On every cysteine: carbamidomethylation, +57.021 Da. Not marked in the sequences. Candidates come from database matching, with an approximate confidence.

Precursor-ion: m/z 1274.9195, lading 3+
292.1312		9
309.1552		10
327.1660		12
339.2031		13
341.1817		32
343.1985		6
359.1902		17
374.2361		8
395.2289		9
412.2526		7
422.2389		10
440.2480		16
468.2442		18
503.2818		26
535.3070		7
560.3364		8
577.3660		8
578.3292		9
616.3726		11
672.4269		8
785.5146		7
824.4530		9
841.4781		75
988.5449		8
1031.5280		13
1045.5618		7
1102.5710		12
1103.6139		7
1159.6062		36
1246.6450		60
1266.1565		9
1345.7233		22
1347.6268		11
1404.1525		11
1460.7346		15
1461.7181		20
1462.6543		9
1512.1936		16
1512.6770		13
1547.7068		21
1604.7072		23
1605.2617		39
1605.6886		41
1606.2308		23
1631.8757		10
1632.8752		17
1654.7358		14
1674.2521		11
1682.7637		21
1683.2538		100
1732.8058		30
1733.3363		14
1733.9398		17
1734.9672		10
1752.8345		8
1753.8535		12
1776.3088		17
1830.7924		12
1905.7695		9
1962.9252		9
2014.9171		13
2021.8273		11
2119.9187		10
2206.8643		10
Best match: not identified
Neutral mass: 3821.737 Da

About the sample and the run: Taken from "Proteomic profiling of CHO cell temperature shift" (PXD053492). Organism(s): Cricetulus griseus. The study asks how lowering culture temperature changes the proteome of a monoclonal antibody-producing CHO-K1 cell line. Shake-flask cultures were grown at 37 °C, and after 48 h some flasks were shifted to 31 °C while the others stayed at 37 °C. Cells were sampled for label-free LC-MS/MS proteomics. The sample: strain: CHO-K1 (monoclonal antibody producing); material: cells; medium: SFM-II; treatment: temperature shift to 31 °C. Cleavage enzyme: trypsin. Instrument: Orbitrap Eclipse, HCD.